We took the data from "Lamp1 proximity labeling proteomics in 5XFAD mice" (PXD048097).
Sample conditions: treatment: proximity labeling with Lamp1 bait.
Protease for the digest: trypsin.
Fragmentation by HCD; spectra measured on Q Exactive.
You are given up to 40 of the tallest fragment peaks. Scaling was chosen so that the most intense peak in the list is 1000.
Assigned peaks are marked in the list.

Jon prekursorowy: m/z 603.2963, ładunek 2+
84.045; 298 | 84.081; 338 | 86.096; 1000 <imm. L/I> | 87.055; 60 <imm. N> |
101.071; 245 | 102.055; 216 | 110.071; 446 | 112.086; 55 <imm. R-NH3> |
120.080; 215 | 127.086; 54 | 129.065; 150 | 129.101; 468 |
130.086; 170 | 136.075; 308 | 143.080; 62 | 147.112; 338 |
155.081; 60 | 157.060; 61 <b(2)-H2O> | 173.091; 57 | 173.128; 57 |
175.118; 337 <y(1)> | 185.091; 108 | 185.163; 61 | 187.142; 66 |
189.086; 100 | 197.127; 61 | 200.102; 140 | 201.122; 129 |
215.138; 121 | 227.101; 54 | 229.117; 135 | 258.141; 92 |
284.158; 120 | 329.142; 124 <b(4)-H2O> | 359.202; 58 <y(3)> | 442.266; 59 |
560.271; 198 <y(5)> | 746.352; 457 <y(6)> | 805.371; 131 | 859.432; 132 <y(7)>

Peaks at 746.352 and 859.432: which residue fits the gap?
Taking the difference yields 113.080, in agreement with leucine or isoleucine (L/I), residue mass 113.084.

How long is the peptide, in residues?
It contains 11 residues.

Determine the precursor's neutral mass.
Neutral mass = 2 × (m/z − 1.00728) = 1204.578 Da.

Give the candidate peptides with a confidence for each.
SSATLWNSPSR
Estimated confidence: 99%
Alternatives: nothing close

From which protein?
MAP7 domain-containing protein 1 (Map7d1, A2AJI0), residues 275 to 285.

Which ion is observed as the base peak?
You are looking at imm. L/I at m/z 86.096, which corresponds to the immonium ion of leucine or isoleucine.

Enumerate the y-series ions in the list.
y1, y3, y5, y6 and y7.

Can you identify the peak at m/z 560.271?
The ion y(5) gives the peak at m/z 560.271; it corresponds to the last 5 residues (NSPSR), charge 1+.